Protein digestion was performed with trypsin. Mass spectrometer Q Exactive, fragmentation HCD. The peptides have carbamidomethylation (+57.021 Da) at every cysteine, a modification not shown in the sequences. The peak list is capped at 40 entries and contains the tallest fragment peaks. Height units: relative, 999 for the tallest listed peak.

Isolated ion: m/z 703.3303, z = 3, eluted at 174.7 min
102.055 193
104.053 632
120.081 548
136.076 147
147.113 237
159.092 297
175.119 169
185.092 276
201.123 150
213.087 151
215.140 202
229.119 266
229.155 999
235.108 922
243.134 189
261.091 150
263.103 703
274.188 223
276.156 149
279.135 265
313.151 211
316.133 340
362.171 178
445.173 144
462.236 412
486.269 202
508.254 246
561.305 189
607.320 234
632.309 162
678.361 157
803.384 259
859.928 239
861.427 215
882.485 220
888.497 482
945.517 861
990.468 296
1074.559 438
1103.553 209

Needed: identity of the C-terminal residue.
Lysine (K).

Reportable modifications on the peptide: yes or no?
None.

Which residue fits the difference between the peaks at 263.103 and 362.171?
Between the peaks lies a gap of 99.068, matching valine (V), for which the residue mass is 99.068.

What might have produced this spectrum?
DFVEAPSQMLENWVWEK (0.99)

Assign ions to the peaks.
102.055 -> immonium E, 104.053 -> immonium M, 120.081 -> immonium F, 147.113 -> y1, 159.092 -> immonium W, 235.108 -> a2, 263.103 -> b2, 276.156 -> y2, 313.151 -> internal-PSQ, 362.171 -> b3, 462.236 -> y3, 561.305 -> y4, 861.427 -> y6, 990.468 -> y7, 1103.553 -> y8

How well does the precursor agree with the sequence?
Theory gives m/z 703.3313; the error is then -1.4 ppm.

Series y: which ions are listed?
y1, y2, y3, y4, y6, y7 and y8.

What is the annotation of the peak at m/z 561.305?
You are looking at y4 at m/z 561.305, which corresponds to the last 4 residues (VWEK), charge 1+.

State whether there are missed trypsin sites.
No site was missed.